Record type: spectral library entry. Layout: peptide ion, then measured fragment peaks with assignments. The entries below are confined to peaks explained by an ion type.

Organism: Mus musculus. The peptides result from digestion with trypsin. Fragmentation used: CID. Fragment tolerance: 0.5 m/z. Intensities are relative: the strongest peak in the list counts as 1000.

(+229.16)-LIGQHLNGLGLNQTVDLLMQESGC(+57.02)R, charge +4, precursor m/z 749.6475
```text
335.08  166 y2+
392.01  491 y3+
479.16  509 y4+
480.28  174 y4+ isotope
608.17  414 y5+
736.14  578 y6+
845.16  170 b14++
867.09  448 y7+
882.15  172 y15++
894.58  750 b15++
952.08  511 b16++
980.29  175 y8+
1008.77  1000 b17++
1065.47  510 b18++
1130.84  416 b19++
```
ID confidence: 99%